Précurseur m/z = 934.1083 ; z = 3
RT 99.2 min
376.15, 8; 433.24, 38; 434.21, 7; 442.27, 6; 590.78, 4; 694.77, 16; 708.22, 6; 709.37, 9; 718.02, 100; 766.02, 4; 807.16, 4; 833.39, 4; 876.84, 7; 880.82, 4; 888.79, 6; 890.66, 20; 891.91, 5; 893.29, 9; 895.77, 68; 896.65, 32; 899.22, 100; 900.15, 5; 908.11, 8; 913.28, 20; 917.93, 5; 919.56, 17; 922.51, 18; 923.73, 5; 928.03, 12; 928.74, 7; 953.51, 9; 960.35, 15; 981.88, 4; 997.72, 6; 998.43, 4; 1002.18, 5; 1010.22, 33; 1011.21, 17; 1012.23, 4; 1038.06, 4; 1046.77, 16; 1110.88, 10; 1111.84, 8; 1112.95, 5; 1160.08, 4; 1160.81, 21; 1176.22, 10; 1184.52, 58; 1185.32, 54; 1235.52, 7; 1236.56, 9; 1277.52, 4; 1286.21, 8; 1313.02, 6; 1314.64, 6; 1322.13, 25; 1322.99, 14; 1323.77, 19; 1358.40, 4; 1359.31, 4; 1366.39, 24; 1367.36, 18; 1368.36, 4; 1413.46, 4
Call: unknown
Measured neutral mass: 2799.303 Da

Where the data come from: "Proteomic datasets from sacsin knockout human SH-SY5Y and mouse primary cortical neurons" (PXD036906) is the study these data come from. The sample derives from Mus musculus. The digesting enzyme was trypsin. Fragmentation | CID. Fragment tolerance: 0.5 m/z.